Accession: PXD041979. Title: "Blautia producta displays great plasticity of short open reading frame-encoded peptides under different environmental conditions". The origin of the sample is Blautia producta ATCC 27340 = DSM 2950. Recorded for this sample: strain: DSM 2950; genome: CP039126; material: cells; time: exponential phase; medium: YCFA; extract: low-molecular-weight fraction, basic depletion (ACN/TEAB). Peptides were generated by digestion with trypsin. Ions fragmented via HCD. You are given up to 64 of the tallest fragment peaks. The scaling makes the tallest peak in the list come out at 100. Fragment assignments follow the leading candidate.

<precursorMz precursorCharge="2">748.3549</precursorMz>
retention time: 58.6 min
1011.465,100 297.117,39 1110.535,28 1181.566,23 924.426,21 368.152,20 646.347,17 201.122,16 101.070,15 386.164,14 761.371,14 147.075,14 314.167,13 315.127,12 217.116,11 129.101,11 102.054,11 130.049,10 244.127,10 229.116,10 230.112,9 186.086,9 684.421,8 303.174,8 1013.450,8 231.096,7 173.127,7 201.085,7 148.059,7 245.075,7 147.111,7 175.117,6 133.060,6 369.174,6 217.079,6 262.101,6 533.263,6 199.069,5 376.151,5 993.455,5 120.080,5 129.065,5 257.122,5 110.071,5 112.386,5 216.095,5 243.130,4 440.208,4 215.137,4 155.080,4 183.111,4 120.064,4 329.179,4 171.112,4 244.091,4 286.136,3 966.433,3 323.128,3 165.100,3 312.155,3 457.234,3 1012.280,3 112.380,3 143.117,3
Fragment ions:
101.07: Q immonium
102.05: a1
129.07: int. GA
143.12: int. AV-CO
171.11: int. AV
175.12: y1
186.09: int. GQ
201.12: int. DL-CO
215.14: int. LT
229.12: int. DL
231.10: int. TE
257.12: int. GQA
297.12: b3-H2O
303.17: y3
315.13: b3
368.15: b4-H2O
386.16: b4
533.26: y5
646.35: y6
761.37: y7
924.43: y8
993.46: y9-H2O
1011.47: y9
1110.54: y10
1181.57: y11
Rank 1: EGQAVSYDLTEGAR
Confidence in the match: confident, 99%
Modified residues: none; Chemical formula: C62H98N18O25; Monoisotopic mass: 1494.6951 Da; Backbone bonds with an ion: 9 of 13; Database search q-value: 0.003; Specificity: one end was not made by the enzyme; Residues whose order the peaks leave open: E1-Q3, T10-E11, G12-A13